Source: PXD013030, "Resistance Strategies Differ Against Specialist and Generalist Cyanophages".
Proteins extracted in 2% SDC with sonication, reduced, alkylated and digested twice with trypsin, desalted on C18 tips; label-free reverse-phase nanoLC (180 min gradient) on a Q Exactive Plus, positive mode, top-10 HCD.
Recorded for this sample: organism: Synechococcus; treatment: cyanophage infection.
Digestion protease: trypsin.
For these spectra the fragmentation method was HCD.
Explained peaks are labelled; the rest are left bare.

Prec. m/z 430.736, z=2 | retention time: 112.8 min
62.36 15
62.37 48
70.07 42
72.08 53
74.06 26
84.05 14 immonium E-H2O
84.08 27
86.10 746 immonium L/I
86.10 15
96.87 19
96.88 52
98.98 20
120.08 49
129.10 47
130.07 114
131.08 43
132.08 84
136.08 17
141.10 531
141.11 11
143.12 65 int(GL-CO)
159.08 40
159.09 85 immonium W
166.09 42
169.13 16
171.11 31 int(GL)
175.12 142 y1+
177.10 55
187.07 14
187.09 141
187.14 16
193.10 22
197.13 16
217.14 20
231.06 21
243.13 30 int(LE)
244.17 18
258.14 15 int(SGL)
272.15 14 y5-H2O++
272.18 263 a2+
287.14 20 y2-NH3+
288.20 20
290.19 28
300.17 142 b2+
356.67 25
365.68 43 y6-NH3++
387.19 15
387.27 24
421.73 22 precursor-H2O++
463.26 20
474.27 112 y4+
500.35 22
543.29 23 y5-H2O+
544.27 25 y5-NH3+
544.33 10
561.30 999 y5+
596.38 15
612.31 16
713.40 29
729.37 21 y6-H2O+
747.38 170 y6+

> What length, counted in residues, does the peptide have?
A total of 7 residues.

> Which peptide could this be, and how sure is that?
LWSGLER
How sure: 95%
Could also be: none found

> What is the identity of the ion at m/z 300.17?
Peak m/z 300.17 -> b2+: the first 2 residues (LW), charge 1+.

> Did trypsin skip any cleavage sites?
No.

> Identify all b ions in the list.
b2.